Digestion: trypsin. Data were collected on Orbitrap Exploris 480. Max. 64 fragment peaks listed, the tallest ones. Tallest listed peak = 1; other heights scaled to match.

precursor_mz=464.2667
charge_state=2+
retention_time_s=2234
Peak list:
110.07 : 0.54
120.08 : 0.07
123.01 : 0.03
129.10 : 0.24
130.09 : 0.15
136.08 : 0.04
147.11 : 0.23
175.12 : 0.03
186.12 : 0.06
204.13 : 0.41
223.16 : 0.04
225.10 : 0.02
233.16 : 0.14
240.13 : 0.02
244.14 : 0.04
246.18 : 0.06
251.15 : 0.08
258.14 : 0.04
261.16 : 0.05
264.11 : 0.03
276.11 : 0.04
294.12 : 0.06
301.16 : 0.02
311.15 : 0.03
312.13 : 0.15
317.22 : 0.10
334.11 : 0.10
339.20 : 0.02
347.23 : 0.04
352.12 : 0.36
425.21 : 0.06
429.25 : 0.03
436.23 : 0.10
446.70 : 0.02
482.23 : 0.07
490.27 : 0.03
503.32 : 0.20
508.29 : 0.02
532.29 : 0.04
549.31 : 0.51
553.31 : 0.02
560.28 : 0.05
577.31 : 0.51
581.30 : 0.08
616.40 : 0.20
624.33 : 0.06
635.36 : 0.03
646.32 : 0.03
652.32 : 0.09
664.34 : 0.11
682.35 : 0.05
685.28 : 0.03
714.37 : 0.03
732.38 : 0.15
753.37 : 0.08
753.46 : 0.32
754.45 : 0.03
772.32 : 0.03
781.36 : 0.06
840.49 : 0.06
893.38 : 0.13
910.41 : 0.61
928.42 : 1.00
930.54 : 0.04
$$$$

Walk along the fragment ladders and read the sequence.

The neutral mass of the precursor (m/z 464.2667, 2+) is 926.519 Da.

y fragments, read from the C-terminus, starting with one water and one proton (19.018):
y1 147.11: +128.09 = K
y2 246.18: +99.07 = V
y3 347.23: +101.05 = T
y ion 503.32: +156.09 = a gap (could be R, or G + V, in either order)
y ion 616.40: +113.08 = L/I
y ion 753.46: +137.06 = H
y ion 840.49: +87.03 = S
Between the last y ion and the whole peptide (MH+): 87.04 = S

The b series goes from the N-terminus, and its starting value is a proton (1.007):
b ion 312.13: +311.12 = an unread stretch
b ion 425.21: +113.08 = L/I
b ion 482.23: +57.02 = G
b ion 581.30: +99.07 = V
b ion 682.35: +101.05 = T
Spacing between the final b ion and MH+ minus water: 227.17 = a gap (could be K + V, in either order)

The assignment is SSHIGVTVK, and calculation gives its mass as 926.519 Da. The ladders do not distinguish L from I.

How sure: 99%
Peak assignments: [(147.11, "y(1) +K"), (246.18, "y(2) +V"), (347.23, "y(3) +T"), (503.32, "y(5) +GV"), (616.40, "y(6) +I"), (753.46, "y(7) +H"), (840.49, "y(8) +S"), (312.13, "b(3) +SSH"), (425.21, "b(4) +I"), (482.23, "b(5) +G"), (581.30, "b(6) +V"), (682.35, "b(7) +T"), (129.10, "y(1)-18"), (130.09, "y(1)-17"), (294.12, "b(3)-18"), (664.34, "b(7)-18"), (553.31, "a(6)"), (240.13, "int GVT-18"), (258.14, "int GVT"), (110.07, "immonium H")]